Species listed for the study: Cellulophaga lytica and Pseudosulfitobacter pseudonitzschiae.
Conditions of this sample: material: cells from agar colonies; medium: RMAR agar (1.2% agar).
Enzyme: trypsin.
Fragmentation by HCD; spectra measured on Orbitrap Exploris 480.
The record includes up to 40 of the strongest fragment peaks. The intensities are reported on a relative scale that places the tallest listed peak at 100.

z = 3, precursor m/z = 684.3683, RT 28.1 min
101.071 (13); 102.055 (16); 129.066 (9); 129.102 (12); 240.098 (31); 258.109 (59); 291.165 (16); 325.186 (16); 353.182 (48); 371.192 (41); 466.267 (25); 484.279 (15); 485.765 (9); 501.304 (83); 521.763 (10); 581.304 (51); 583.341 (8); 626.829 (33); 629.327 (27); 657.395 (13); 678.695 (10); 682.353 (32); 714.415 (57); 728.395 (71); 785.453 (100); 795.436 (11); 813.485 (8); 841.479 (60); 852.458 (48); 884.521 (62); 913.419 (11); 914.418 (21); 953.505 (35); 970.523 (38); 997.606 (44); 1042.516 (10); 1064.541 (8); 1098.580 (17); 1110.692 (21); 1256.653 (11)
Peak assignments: 101.071 Imm-Q; 102.055 Imm-E; 129.102 y1-H2O; 485.765 b8++; 581.304 y5; 629.327 b5; 678.695 p-NH3+++; 682.353 y6; 728.395 b6; 795.436 y7; 813.485 a7; 841.479 b7; 852.458 y8; 953.505 y9; 970.523 b8; 1064.541 y10-NH3; 1098.580 b9; 1256.653 b11
Top candidate: TRIEEVIEQTGLTPEAHK, 0.99
Modified residues: none
Error: +6.6 ppm
Matched intensity: 39%
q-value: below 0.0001
Taxon: Cellulophaga lytica
Probably mixed in: EQILVAGGVPISGK, 2+, precursor 684.40. Ions: 258.109 b2; 291.165 y3; 371.192 b3; 484.279 b4; 501.304 y5; 583.341 b5; 657.395 y7; 714.415 y8; 785.453 y9; 884.521 y10; 997.606 y11; 1110.692 y12